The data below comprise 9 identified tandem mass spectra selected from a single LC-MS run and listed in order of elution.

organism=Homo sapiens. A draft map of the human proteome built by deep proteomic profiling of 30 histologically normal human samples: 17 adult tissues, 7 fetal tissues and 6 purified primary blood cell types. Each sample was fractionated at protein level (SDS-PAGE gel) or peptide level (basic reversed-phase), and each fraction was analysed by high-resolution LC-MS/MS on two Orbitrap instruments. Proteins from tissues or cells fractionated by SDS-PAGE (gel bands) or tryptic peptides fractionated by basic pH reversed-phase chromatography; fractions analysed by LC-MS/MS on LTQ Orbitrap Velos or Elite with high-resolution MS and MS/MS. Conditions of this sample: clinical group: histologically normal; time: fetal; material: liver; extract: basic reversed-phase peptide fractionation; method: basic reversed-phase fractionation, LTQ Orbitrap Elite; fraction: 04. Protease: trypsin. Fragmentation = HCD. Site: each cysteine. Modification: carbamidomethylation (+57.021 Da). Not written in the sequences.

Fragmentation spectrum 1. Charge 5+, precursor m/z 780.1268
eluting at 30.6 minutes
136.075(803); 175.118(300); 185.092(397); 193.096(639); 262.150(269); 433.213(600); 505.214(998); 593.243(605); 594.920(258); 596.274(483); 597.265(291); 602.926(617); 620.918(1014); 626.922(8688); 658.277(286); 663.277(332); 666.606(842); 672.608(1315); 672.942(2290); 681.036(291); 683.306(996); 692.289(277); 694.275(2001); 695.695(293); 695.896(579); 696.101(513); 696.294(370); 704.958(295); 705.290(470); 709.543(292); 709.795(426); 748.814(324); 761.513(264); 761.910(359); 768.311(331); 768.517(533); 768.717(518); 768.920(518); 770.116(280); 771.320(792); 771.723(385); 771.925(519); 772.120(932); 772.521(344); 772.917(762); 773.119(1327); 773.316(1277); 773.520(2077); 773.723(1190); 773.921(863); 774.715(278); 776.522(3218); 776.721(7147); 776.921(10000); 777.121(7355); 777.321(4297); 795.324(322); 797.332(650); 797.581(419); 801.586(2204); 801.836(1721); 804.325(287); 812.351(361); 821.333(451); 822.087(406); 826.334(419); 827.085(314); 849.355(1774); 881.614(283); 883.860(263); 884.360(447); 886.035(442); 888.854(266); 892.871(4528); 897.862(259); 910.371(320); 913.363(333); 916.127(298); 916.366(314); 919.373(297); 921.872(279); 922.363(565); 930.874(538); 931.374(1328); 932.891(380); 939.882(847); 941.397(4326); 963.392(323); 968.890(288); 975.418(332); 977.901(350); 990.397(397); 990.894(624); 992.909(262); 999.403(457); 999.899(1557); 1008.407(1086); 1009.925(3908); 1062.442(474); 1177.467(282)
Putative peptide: GYSDRDGYGRDRDYSDHPSGGSYRDSYESYGNSR (90%)
What each peak is: 136.08 (imm Y), 175.12 (y1), 185.09 (internal-PS), 193.10 (a2), 262.15 (y2), 433.21 (y4), 505.21 (b13 3+), 596.27 (y5), 626.92 (b16 3+), 658.28 (y11-H2O 2+), 672.61 (b17 3+), 672.94 (b17 3+ 13C), 683.31 (y6), 694.28 (b6), 704.96 (b18 3+), 705.29 (b18 3+ 13C), 748.81 (y12 2+), 768.72 (y33 5+), 768.92 (y33 5+ 13C), 776.52 (prec-H2O 5+), 776.72 (prec-NH3 5+), 776.92 (prec-NH3 5+ 13C), 777.12 (prec-NH3 5+ 13C2), 777.32 (prec-NH3 5+ 13C3), 795.32 (y21 3+), 812.35 (y7), 849.36 (y15 2+), 883.86 (y16-H2O 2+), 884.36 (y16-NH3 2+), 892.87 (y16 2+), 930.87 (b16-H2O 2+), 931.37 (b16-NH3 2+), 932.89 (y17-NH3 2+), 939.88 (b16 2+), 941.40 (y17 2+), 975.42 (y8), 999.40 (b17-H2O 2+), 999.90 (b17-NH3 2+), 1008.41 (b17 2+), 1009.93 (y18 2+), 1062.44 (y9), 1177.47 (y10)

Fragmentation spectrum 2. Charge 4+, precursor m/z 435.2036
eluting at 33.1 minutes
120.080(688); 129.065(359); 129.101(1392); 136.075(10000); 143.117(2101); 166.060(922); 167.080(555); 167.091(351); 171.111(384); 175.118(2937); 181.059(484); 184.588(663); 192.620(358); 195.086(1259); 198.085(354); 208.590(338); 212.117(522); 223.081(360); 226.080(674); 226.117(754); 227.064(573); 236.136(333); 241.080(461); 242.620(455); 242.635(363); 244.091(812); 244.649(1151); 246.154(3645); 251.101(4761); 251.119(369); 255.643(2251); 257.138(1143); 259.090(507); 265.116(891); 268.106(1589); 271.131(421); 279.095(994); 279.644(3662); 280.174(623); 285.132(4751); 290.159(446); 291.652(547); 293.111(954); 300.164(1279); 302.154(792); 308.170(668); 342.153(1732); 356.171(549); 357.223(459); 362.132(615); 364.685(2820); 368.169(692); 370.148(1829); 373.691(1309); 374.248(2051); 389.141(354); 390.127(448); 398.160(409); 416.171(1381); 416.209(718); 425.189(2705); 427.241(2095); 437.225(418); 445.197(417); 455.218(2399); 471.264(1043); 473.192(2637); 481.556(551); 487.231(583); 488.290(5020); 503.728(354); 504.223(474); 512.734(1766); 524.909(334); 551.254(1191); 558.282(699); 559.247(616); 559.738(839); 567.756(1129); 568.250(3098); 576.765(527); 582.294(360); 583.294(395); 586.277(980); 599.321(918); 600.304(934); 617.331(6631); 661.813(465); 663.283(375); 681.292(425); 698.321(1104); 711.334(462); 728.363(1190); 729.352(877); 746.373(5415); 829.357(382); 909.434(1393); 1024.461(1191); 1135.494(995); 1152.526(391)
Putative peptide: MFHGIQDYEENKAR (99%)
What each peak is: 120.08 (imm F), 136.08 (imm Y), 143.12 (internal-GI-CO), 167.09 (internal-HG-CO), 171.11 (internal-GI), 175.12 (y1), 195.09 (internal-HG), 208.59 (b3 2+), 236.14 (y4-NH3 2+), 241.08 (internal-EE-H2O), 244.09 (internal-QD), 244.65 (y4 2+), 246.15 (y2), 251.10 (internal-DY-CO), 251.12 (a2), 257.14 (internal-FH-CO), 259.09 (internal-EE), 265.12 (internal-YE-CO), 279.10 (internal-DY), 285.13 (internal-FH), 293.11 (internal-YE), 300.16 (y5-H2O 2+), 308.17 (internal-HGI), 342.15 (internal-FHG), 357.22 (y3-NH3), 364.69 (y6-H2O 2+), 373.69 (y6 2+), 374.25 (y3), 398.16 (b3-H2O), 416.17 (b3), 445.20 (a4), 455.22 (y7 2+), 471.26 (y4-NH3), 473.19 (b4), 487.23 (y12 3+), 488.29 (y4), 503.73 (y8-H2O 2+), 504.22 (y8-NH3 2+), 512.73 (y8 2+), 558.28 (a5), 567.76 (y9-H2O 2+), 568.25 (y9-NH3 2+), 576.77 (y9 2+), 586.28 (b5), 599.32 (y5-H2O), 600.30 (y5-NH3), 617.33 (y5), 661.81 (y11 2+), 728.36 (y6-H2O), 729.35 (y6-NH3), 746.37 (y6), 829.36 (b7), 909.43 (y7), 1024.46 (y8), 1135.49 (y9-NH3), 1152.53 (y9)

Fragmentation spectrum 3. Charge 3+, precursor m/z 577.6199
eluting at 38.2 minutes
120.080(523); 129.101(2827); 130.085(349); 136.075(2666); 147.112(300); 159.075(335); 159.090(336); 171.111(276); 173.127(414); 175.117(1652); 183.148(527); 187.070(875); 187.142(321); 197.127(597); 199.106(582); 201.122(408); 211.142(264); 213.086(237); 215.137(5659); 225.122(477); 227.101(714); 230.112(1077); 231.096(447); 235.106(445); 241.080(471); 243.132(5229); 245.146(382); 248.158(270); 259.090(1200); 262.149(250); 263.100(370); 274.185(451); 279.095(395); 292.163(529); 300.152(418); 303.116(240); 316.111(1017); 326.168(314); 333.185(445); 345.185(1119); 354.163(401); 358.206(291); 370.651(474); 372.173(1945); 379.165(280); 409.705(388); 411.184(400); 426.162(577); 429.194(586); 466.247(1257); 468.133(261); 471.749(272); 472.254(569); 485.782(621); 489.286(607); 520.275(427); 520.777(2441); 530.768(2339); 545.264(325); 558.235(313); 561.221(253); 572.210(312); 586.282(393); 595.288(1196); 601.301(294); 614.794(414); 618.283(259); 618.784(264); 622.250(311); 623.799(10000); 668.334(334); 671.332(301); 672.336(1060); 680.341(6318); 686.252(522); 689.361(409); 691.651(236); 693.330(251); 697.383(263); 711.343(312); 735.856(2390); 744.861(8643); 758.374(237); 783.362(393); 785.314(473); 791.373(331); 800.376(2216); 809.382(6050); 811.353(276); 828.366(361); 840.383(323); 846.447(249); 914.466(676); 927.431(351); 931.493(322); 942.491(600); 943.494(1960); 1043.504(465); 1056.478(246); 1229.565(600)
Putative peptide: IEELGEEIEAERASR (99%)
What each peak is: 159.08 (internal-AS), 171.11 (internal-LG), 175.12 (y1), 187.07 (internal-GE), 215.14 (a2), 225.12 (b2-H2O), 231.10 (internal-EE-CO), 241.08 (internal-EE-H2O), 243.13 (b2), 245.15 (y4 2+), 259.09 (internal-EE), 262.15 (y2), 300.15 (internal-ELG), 316.11 (internal-GEE), 333.19 (y3), 345.19 (y6 2+), 354.16 (b3-H2O), 372.17 (b3), 409.71 (y7 2+), 429.19 (internal-EELG), 466.25 (y8 2+), 472.25 (y4-NH3), 489.29 (y4), 530.77 (y9 2+), 586.28 (y10-H2O 2+), 595.29 (y10 2+), 601.30 (y5-NH3), 614.79 (y11-H2O 2+), 623.80 (y11 2+), 671.33 (y12-H2O 2+), 672.34 (y6-NH3), 680.34 (y12 2+), 689.36 (y6), 735.86 (y13-H2O 2+), 744.86 (y13 2+), 800.38 (y14-H2O 2+), 809.38 (y14 2+), 914.47 (y8-NH3), 931.49 (y8), 1043.50 (y9-NH3), 1229.57 (y11-NH3)

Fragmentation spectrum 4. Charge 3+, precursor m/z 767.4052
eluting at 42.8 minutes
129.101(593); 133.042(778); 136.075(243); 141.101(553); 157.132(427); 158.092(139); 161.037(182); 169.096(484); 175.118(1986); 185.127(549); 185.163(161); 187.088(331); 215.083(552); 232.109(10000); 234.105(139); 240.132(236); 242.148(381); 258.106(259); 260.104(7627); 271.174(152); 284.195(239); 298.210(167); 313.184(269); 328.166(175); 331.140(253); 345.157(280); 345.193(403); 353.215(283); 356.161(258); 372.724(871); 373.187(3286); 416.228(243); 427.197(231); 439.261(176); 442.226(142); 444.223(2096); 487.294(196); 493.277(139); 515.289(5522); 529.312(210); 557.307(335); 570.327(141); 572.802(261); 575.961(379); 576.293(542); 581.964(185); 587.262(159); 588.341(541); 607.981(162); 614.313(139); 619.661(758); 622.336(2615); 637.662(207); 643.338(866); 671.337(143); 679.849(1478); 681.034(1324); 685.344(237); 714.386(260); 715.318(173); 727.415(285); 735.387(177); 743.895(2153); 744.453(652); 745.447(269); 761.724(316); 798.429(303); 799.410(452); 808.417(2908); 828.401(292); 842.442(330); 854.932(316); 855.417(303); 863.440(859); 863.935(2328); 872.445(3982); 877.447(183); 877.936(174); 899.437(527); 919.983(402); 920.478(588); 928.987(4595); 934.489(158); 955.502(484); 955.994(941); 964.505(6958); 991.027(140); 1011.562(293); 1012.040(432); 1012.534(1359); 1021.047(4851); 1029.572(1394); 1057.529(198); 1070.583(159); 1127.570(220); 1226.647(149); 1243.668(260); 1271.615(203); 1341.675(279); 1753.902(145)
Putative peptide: CVIALQEKDVDGLDRTAGAIR (99%)
What each peak is: 133.04 (a1), 157.13 (internal-IA-CO), 158.09 (y1-NH3), 175.12 (y1), 185.13 (internal-IA), 232.11 (a2), 242.15 (internal-LQ), 258.11 (internal-QE), 260.10 (b2), 271.17 (y2-NH3), 284.20 (internal-VIA), 298.21 (internal-IAL), 313.18 (internal-ALQ), 345.19 (a3), 372.72 (y7 2+), 373.19 (b3), 416.23 (a4), 442.23 (internal-ALQE), 444.22 (b4), 487.29 (y5), 515.29 (y10 2+), 529.31 (a5), 557.31 (b5), 570.33 (y6-H2O), 572.80 (y11 2+), 588.34 (y6), 622.34 (y12 2+), 643.34 (y18 3+), 671.34 (y13-NH3 2+), 679.85 (y13 2+), 681.03 (y19 3+), 727.42 (y7-NH3), 735.39 (y14-NH3 2+), 743.90 (y14 2+), 761.72 (prec-NH3 3+), 799.41 (y15-H2O 2+), 808.42 (y15 2+), 842.44 (y8-NH3), 863.44 (y16-H2O 2+), 863.94 (y16-NH3 2+), 872.45 (y16 2+), 919.98 (y17-H2O 2+), 920.48 (y17-NH3 2+), 928.99 (y17 2+), 955.50 (y18-H2O 2+), 955.99 (y18-NH3 2+), 964.51 (y18 2+), 1011.56 (y10-H2O), 1012.04 (y19-H2O 2+), 1021.05 (y19 2+), 1029.57 (y10), 1057.53 (b9), 1070.58 (y20 2+), 1127.57 (y11-NH3), 1226.65 (y12-NH3), 1243.67 (y12), 1271.62 (b11), 1341.68 (y13-NH3)

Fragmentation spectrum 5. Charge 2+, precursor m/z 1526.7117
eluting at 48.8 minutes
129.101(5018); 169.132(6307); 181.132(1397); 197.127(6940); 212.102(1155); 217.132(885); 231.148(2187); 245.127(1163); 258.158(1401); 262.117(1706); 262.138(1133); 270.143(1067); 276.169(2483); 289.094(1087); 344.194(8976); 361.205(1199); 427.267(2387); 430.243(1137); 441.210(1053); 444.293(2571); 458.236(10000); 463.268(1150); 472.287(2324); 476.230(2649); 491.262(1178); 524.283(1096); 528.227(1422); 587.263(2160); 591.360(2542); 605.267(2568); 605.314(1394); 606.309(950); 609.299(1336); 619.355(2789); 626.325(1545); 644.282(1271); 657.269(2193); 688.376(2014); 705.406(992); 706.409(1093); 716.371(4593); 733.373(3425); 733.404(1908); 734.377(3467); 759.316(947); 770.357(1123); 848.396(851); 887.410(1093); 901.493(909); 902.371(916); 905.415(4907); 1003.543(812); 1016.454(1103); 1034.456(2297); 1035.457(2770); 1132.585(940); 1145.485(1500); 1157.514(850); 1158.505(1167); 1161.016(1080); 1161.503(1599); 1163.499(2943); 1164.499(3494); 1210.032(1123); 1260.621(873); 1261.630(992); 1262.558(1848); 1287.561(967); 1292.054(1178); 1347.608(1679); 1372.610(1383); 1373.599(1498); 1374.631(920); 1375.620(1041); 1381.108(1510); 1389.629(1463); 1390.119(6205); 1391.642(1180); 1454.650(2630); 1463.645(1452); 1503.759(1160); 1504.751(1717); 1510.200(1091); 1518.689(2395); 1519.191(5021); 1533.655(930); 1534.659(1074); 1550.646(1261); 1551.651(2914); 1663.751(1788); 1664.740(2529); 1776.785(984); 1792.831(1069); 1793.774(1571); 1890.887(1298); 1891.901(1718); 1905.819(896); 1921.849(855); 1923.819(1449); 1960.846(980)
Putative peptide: KFPVFNPATEEELCQVEEGDKEDVDK (99%)
What each peak is: 129.10 (y1-H2O), 258.16 (b2-H2O), 262.14 (y2), 270.14 (internal-PAT), 276.17 (b2), 344.19 (internal-FPV), 361.21 (y3), 444.29 (a4), 458.24 (internal-PVFN), 472.29 (b4), 476.23 (y4), 491.26 (internal-FPVF), 528.23 (internal-PATEE), 587.26 (y5-H2O), 591.36 (a5), 605.27 (y5), 619.36 (b5), 626.33 (internal-PVFNPA), 657.27 (internal-PATEEE), 705.41 (a6), 716.37 (b6-NH3), 733.37 (y6), 733.40 (b6), 848.40 (y7), 887.41 (y8-H2O), 901.49 (b8), 905.42 (y8), 1016.45 (y9-H2O), 1034.46 (y9), 1035.46 (y9 13C), 1145.49 (y10-H2O), 1163.50 (y10), 1164.50 (y10 13C), 1260.62 (b11), 1261.63 (b11 13C), 1262.56 (y11), 1372.61 (y12-H2O), 1373.60 (y12-NH3), 1533.66 (y13-NH3), 1534.66 (y13-NH3 13C), 1550.65 (y13), 1663.75 (y14), 1921.85 (y16)

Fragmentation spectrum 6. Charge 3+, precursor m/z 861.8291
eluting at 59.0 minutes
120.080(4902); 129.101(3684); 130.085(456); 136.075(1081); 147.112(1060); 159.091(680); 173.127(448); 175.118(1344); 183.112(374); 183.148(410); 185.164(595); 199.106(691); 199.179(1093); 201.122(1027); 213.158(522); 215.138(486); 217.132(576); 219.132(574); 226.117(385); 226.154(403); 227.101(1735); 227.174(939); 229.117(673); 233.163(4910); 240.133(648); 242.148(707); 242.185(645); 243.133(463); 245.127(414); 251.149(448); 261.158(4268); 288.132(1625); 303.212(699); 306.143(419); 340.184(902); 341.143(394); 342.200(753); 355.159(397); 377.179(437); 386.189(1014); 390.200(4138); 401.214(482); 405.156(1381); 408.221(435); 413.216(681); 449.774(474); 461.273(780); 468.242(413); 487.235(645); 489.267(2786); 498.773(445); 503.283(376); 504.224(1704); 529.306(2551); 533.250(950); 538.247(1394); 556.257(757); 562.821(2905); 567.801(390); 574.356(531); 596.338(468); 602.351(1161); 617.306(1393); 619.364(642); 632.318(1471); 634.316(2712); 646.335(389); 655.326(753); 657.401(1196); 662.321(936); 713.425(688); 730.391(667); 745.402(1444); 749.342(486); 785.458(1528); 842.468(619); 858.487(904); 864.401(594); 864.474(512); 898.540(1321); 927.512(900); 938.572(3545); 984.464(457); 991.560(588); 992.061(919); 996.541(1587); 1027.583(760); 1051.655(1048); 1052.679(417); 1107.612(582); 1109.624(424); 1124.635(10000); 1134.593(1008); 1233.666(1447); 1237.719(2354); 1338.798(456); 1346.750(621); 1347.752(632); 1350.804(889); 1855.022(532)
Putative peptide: FLEVIKPFCVILPEIQKPERK (99%)
What each peak is: 120.08 (imm F), 129.10 (y1-H2O), 130.09 (y1-NH3), 147.11 (y1), 185.16 (internal-VI-CO), 199.11 (internal-PE-CO), 199.18 (internal-IL-CO), 201.12 (internal-EV-CO), 213.16 (internal-VI), 215.14 (internal-LE-CO), 217.13 (internal-PF-CO), 226.15 (internal-KP), 227.10 (internal-PE), 227.17 (internal-IL), 229.12 (internal-EV), 233.16 (a2), 242.15 (internal-IQ), 242.19 (internal-IK), 243.13 (internal-LE), 245.13 (internal-PF), 261.16 (b2), 303.21 (y2), 340.18 (internal-LPE), 342.20 (internal-LEV), 390.20 (b3), 405.16 (internal-PFC), 449.77 (y7 2+), 461.27 (a4), 468.24 (internal-PEIQ), 489.27 (b4), 504.22 (internal-PFCV), 529.31 (y4), 533.25 (internal-KPFC), 562.82 (y9 2+), 567.80 (b9 2+), 574.36 (a5), 596.34 (internal-PEIQK), 602.35 (b5), 617.31 (internal-PFCVI), 619.36 (y10 2+), 657.40 (y5), 713.43 (b6-NH3), 730.39 (internal-PFCVIL), 785.46 (y6), 898.54 (y7), 927.51 (y15 2+), 991.56 (y16 2+), 992.06 (y16 2+ 13C), 1027.58 (y8), 1107.61 (y9-NH3), 1124.64 (y9), 1134.59 (b9), 1233.67 (b10), 1237.72 (y10), 1346.75 (b11), 1347.75 (b11 13C), 1350.80 (y11)

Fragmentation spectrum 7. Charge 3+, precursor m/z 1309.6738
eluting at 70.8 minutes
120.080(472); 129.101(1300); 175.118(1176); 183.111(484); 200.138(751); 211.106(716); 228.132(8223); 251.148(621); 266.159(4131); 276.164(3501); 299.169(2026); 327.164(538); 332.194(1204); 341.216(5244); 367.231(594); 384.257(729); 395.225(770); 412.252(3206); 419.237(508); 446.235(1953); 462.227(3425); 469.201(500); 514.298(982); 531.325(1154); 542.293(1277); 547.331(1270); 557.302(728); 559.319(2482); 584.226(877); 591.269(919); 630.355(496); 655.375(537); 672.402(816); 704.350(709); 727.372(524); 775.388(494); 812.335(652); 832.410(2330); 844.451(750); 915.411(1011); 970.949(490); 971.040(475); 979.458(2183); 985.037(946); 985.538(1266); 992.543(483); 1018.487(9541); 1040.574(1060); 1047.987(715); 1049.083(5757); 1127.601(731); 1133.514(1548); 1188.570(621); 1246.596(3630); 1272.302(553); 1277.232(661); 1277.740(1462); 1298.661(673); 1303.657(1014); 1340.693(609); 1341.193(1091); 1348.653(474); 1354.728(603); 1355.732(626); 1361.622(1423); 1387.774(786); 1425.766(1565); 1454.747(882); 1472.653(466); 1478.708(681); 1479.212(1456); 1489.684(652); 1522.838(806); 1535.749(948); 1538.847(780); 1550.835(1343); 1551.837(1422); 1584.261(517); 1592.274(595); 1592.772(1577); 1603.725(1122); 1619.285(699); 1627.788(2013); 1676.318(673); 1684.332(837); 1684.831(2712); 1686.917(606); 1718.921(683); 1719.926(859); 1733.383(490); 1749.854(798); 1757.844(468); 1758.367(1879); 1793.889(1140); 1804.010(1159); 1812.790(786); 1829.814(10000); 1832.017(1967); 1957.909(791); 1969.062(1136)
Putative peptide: LNLAFIANLFNRYPALHKPENQDIDWGALEGETR isolated at M+1 (90%)
What each peak is: 120.08 (imm F), 175.12 (y1), 200.14 (a2), 211.11 (b2-NH3), 228.13 (b2), 251.15 (internal-LH), 266.16 (internal-HK), 276.16 (y2), 299.17 (internal-NLA), 332.19 (internal-LAF), 341.22 (b3), 384.26 (a4), 395.23 (b4-NH3), 412.25 (b4), 419.24 (internal-PALH), 446.24 (internal-NLAF), 462.23 (y4), 469.20 (internal-PENQ), 531.33 (a5), 542.29 (b5-NH3), 547.33 (internal-PALHK), 559.32 (b5), 584.23 (internal-PENQD), 591.27 (y5), 655.38 (b6-NH3), 672.40 (b6), 704.35 (y6), 775.39 (y7), 832.41 (y8), 915.41 (y16 2+), 970.95 (y17-NH3 2+), 979.46 (y17 2+), 985.04 (b17 2+), 985.54 (b17 2+ 13C), 1018.49 (y9), 1040.57 (b18-NH3 2+), 1047.99 (y18 2+), 1049.08 (b18 2+), 1133.51 (y10), 1188.57 (y21 2+), 1246.60 (y11), 1303.66 (prec-NH3 3+), 1340.69 (b23 2+), 1341.19 (b23 2+ 13C), 1361.62 (y12), 1387.77 (b12), 1454.75 (b25 2+), 1472.65 (y13-NH3), 1478.71 (y25 2+), 1479.21 (y25 2+ 13C), 1489.68 (y13), 1522.84 (a13), 1550.84 (b13), 1551.84 (b13 13C), 1592.27 (y27 2+), 1592.77 (y27 2+ 13C), 1603.73 (y14), 1619.29 (y28-NH3 2+), 1627.79 (y28 2+), 1684.33 (y29 2+), 1684.83 (y29 2+ 13C), 1718.92 (b15), 1719.93 (b15 13C), 1804.01 (a16), 1812.79 (y16-NH3), 1829.81 (y16), 1832.02 (b16), 1957.91 (y17), 1969.06 (b17)

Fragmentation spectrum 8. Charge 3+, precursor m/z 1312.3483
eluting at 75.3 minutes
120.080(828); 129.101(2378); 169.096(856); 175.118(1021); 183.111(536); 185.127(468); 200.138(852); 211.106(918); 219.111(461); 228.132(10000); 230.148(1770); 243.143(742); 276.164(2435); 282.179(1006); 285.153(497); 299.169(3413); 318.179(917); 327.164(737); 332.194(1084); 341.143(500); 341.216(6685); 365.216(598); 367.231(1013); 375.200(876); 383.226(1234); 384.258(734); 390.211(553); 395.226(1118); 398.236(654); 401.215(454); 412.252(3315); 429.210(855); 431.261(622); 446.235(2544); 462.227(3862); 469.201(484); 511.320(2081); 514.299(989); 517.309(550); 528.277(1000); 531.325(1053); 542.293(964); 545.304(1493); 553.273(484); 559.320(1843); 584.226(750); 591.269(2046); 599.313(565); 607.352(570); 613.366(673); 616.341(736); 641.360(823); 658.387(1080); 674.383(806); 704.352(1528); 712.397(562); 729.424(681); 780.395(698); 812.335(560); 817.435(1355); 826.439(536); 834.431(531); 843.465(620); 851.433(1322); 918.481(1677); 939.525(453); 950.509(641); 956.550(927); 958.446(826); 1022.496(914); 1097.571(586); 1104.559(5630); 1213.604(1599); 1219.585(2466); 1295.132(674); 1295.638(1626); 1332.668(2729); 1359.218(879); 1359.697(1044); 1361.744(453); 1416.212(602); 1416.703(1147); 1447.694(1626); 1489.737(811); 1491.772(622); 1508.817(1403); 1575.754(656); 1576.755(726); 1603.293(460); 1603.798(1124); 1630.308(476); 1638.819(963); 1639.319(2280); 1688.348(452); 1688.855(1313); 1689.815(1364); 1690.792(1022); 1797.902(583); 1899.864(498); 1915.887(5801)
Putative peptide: LNLAFVANLFNKYPALTKPENQDIDWTLLEGETR isolated at M+1 (90%)
What each peak is: 120.08 (imm F), 169.10 (internal-PA), 175.12 (y1), 185.13 (internal-LA), 200.14 (a2), 211.11 (b2-NH3), 219.11 (internal-AF), 228.13 (b2), 230.15 (internal-TK), 243.14 (internal-NK), 276.16 (y2), 282.18 (internal-PAL), 285.15 (internal-VAN), 299.17 (internal-NLA), 318.18 (internal-AFV), 332.19 (internal-LAF), 341.14 (internal-PEN), 341.22 (b3), 375.20 (internal-NLF), 383.23 (internal-PALT), 384.26 (a4), 390.21 (internal-FNK), 395.23 (b4-NH3), 398.24 (internal-VANL), 401.22 (internal-WTL), 412.25 (b4), 431.26 (internal-LAFV), 446.24 (internal-NLAF), 462.23 (y4), 469.20 (internal-PENQ), 511.32 (internal-PALTK), 514.30 (internal-WTLL), 531.33 (a5), 542.29 (b5-NH3), 553.27 (internal-FNKY), 559.32 (b5), 584.23 (internal-PENQD), 591.27 (y5), 641.36 (b6-NH3), 658.39 (b6), 704.35 (y6), 712.40 (b7-NH3), 729.42 (b7), 817.44 (y7), 826.44 (b8-NH3), 843.47 (b8), 918.48 (y8), 939.53 (b9-NH3), 956.55 (b9), 958.45 (y16 2+), 1022.50 (y17 2+), 1104.56 (y9), 1213.60 (y21 2+), 1219.59 (y10), 1295.13 (y22 2+), 1295.64 (y22 2+ 13C), 1332.67 (y11), 1416.21 (y24 2+), 1416.70 (y24 2+ 13C), 1447.69 (y12), 1489.74 (y25 2+), 1508.82 (b13), 1575.75 (y13), 1576.76 (y13 13C), 1603.29 (y27 2+), 1603.80 (y27 2+ 13C), 1630.31 (y28-NH3 2+), 1638.82 (y28 2+), 1639.32 (y28 2+ 13C), 1688.35 (y29 2+), 1688.86 (y29 2+ 13C), 1915.89 (y16)

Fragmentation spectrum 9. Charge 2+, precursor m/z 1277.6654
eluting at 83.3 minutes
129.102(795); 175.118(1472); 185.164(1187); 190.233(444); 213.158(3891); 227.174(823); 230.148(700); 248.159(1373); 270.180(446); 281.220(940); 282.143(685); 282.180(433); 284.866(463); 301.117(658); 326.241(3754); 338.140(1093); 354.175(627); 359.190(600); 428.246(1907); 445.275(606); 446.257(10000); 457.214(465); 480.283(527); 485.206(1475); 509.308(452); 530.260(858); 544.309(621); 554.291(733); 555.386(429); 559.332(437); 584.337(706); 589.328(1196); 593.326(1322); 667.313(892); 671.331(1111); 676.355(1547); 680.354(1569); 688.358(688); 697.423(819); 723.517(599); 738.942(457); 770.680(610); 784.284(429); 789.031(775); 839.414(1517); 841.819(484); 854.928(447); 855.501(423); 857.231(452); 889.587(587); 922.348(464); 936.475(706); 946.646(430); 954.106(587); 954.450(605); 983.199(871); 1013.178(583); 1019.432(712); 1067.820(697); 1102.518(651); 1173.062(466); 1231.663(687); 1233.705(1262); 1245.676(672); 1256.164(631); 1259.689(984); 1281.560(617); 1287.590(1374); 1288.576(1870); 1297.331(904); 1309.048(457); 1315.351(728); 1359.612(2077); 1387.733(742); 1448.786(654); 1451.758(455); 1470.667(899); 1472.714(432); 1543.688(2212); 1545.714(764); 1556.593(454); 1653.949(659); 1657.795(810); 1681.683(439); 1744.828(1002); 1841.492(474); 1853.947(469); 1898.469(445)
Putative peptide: VLILGSGGLSIGQAGEFDYSGSQAVK isolated at M+1 (90%)
What each peak is: 129.10 (y1-H2O), 185.16 (a2), 213.16 (b2), 326.24 (b3), 428.25 (y4-NH3), 445.28 (y4), 589.33 (y6), 676.36 (y7), 697.42 (b8), 839.41 (y8), 954.45 (y9), 1287.59 (y12), 1543.69 (y15)